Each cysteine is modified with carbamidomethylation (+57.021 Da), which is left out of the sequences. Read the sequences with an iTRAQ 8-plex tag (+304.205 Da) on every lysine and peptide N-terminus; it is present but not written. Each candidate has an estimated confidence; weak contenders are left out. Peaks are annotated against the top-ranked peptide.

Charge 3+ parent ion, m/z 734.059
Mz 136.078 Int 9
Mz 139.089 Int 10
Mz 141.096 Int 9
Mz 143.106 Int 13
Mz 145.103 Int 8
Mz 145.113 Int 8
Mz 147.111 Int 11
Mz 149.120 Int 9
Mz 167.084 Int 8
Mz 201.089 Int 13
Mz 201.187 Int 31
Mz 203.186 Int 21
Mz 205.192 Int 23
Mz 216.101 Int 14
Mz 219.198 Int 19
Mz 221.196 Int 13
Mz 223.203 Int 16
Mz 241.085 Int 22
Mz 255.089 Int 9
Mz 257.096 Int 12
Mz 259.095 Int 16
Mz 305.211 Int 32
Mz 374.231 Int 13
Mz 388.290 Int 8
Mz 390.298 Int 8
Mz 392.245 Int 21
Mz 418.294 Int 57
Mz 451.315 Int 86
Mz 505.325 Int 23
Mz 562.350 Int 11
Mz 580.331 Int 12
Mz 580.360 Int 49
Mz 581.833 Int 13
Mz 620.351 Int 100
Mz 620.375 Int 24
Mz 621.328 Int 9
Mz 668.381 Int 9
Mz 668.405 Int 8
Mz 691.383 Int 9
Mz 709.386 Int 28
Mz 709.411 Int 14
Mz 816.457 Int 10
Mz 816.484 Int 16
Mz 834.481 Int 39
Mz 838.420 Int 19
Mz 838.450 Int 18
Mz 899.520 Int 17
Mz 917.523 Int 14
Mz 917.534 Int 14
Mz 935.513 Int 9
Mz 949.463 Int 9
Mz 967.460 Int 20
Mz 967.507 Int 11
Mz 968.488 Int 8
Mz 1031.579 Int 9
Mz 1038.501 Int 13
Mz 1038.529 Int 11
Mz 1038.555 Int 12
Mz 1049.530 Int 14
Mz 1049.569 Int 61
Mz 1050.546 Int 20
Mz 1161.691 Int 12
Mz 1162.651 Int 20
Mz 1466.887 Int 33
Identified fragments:
  305.21 intact tag
  390.30 a1
  418.29 b1
  451.32 y1
  505.33 b2
  562.35 y2-H2O
  580.36 y2
  620.35 b3
  691.38 y3-H2O
  834.48 b5
  838.45 y4
  917.52 b6-H2O
  949.46 y5-H2O
  1038.53 y6
  1049.57 b7
  1162.65 b8
Proposed sequence: ISDLTTNLAEEEEK
Estimated confidence: 0.99
Could also be: none found
Modifications: only the fixed ones | Explained intensity: 44% | Cleavages seen: 9 of 13 | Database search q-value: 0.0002 | Precursor neutral mass: 2199.155 Da | Stretches of unproven order: L4-T5, T6-N7, A9-E10

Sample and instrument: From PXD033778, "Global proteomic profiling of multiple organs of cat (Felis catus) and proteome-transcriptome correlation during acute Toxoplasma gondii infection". Organism: Felis catus. Sample conditions: time: 7 days post-infection. Protein cleavage by trypsin. Instrument | TripleTOF 5600.